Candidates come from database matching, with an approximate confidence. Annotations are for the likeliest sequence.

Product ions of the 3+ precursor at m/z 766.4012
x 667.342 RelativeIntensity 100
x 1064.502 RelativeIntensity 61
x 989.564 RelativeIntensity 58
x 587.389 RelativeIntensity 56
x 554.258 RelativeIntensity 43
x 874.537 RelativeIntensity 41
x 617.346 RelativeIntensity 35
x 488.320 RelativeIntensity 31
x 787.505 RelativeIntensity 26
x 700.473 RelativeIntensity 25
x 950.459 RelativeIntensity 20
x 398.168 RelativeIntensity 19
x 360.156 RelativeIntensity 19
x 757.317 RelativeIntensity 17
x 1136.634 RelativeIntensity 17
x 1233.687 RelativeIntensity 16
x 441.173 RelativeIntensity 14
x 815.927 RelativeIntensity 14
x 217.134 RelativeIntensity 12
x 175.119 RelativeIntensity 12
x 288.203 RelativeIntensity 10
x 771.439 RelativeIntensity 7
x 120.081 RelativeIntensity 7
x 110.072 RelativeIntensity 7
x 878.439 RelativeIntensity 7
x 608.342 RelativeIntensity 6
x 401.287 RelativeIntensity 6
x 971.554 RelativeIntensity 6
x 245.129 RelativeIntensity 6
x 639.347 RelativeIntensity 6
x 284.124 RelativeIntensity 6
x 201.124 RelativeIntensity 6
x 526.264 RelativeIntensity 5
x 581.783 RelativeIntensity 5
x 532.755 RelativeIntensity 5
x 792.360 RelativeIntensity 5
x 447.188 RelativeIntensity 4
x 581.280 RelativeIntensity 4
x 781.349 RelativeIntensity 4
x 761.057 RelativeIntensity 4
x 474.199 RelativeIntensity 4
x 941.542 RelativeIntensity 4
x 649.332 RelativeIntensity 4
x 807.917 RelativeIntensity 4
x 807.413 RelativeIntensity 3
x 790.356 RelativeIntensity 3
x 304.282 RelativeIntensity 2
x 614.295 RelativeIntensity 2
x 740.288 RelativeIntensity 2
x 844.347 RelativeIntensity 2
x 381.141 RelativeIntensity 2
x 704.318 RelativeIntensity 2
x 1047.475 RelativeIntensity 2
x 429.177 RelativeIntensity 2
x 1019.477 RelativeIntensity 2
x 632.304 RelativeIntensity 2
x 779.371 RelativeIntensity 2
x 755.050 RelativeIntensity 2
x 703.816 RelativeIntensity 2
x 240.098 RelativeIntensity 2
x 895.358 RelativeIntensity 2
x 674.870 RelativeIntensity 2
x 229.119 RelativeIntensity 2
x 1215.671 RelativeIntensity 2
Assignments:
m/z 175.119: y1
m/z 288.203: y2
m/z 401.287: y3
m/z 488.320: y4
m/z 587.389: y5
m/z 700.473: y6
m/z 787.505: y7
m/z 874.537: y8
m/z 989.564: y9
m/z 1136.634: y10
m/z 1233.687: y11
m/z 617.346: y11^2
m/z 815.927: y15^2
m/z 441.173: b4
m/z 554.258: b5
m/z 667.342: b6
m/z 950.459: b9
m/z 1064.502: b10
m/z 532.755: b10^2
m/z 581.280: b11^2
m/z 971.554: y9-18
m/z 1215.671: y11-18
m/z 608.342: y11-18^2
m/z 807.413: y15-17^2
m/z 649.332: b6-18
m/z 1047.475: b10-17
m/z 703.816: b13-17^2
m/z 790.356: b15-18^2
m/z 526.264: a5
m/z 639.347: a6
m/z 201.124: SL internal
m/z 217.134: PF-28 internal
m/z 245.129: PF internal
m/z 284.124: PGE internal
m/z 360.156: PFN[+0.9840] internal
m/z 398.168: PGEN internal
m/z 447.188: PFN[+0.9840]S internal
m/z 474.199: NPFN[+0.9840] internal
m/z 110.072: immonium H
m/z 120.081: immonium F
m/z 581.783: b11^2 M+1
m/z 704.318: b13-17^2 M+1
m/z 807.917: y15-17^2 M+1
Candidates:
* DSTHIIPGENPFN[+0.9840]SSLVSLIR (prob. 99%)
Modified residues: deamidation on N13
Molecular formula: C101H161N27O34
Calculated monoisotopic mass: 2296.1699 Da
Precursor mass error: +5.2 ppm
From protein: Teneurin-2 (TENM2, Q9NT68)
Protein's organism: Homo sapiens
Observed mass: 2296.182 Da

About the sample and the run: The sample is from Homo sapiens. The sample: strain: U2OS; material: cells; method: Q Exactive HF; fraction: F5. Proteolytic enzyme: trypsin. Fragmentation | HCD.